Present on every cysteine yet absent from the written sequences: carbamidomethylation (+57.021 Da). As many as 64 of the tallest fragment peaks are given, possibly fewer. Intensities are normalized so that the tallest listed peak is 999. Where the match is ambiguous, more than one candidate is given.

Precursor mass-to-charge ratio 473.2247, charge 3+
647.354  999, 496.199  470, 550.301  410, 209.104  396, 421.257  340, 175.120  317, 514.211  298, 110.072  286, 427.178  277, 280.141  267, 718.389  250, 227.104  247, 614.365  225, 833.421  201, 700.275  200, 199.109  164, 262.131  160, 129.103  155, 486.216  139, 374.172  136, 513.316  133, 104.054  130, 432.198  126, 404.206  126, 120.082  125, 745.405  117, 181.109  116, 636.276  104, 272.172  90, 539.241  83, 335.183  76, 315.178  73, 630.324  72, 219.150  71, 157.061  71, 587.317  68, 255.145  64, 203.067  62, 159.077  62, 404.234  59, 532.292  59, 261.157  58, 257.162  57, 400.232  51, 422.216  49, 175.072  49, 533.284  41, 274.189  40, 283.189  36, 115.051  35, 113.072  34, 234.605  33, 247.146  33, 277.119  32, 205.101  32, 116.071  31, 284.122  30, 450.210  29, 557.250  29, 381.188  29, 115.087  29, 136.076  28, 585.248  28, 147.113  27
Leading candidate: HAAM[+15.9949]SADAPEFVR
Reliability: 0.99
Other contenders: none found
Modifications: oxidation on M4
Precursor mass error: +4.7 ppm
Explained intensity: 77%
Fragment matches:
* 175.120 = y1
* 274.189 = y2
* 421.257 = y3
* 550.301 = y4
* 647.354 = y5
* 718.389 = y6
* 833.421 = y7
* 209.104 = b2
* 280.141 = b3
* 427.178 = b4
* 514.211 = b5
* 585.248 = b6
* 700.275 = b7
* 257.162 = y2-NH3
* 404.234 = y3-NH3
* 532.292 = y4-H2O
* 630.324 = y5-NH3
* 315.178 = y5-H2O++
* 262.131 = b3-H2O
* 450.210 = b5-CH4SO
* 496.199 = b5-H2O
* 284.122 = b6-H2O++
* 636.276 = b7-CH4SO
* 181.109 = a2
* 486.216 = a5
* 557.250 = a6
* 159.077 = internal SA
* 199.109 = internal PE-CO
* 219.150 = internal FV-CO
* 227.104 = internal PE
* 247.146 = internal FV
* 277.119 = internal EF
* 374.172 = internal PEF
* 104.054 = immonium M
* 110.072 = immonium H
* 120.082 = immonium F

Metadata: The sample: organism: Treponema sp. T19; material: cell pellet. Enzymatic digestion was performed using trypsin. Spectra from Q Exactive.